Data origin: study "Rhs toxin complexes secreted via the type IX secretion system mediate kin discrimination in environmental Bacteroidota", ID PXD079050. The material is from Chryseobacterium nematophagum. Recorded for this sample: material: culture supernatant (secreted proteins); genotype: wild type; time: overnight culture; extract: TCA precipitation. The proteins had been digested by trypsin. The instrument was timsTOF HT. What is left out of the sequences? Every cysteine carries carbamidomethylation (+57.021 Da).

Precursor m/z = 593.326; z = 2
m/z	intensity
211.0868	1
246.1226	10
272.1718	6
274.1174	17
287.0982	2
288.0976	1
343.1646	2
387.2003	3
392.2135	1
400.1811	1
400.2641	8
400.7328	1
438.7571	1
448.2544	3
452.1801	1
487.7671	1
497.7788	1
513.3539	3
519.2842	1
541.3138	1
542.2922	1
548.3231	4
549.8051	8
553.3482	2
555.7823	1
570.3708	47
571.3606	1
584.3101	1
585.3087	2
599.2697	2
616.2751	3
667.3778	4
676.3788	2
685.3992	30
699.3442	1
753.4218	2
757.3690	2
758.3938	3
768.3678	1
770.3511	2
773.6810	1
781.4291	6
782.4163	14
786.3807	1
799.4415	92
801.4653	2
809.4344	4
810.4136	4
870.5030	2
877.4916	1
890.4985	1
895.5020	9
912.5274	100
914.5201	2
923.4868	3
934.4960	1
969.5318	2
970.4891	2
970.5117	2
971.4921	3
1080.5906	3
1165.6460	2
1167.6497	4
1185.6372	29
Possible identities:
1. SWLNDGLKPR, probability 99%
Molecular formula: C53H84N16O15
Monoisotopic mass: 1184.6302 Da
Intensity explained: 85%
Protein's organism: Chryseobacterium nematophagum
Measured neutral mass: 1184.637 Da
Residues the ladder does not order: P9-R10
Annotation: a2 at 246.1226; y2 at 272.1718; b2 at 274.1174; internal NDG at 287.0982; b3 at 387.2003; internal LNDG at 400.1811; y3 at 400.2641; y8-NH3(2+) at 448.2544; y4 at 513.3539; y9(2+) at 549.8051; y5-NH3 at 553.3482; y5 at 570.3708; precursor-H2O(2+) at 584.3101; b5 at 616.2751; y6-H2O at 667.3778; y6 at 685.3992; b7-H2O at 768.3678; y7-H2O at 781.4291; y7-NH3 at 782.4163; b7 at 786.3807; y7 at 799.4415; y8-NH3 at 895.5020; y8 at 912.5274; y9-H2O at 1080.5906; precursor at 1185.6372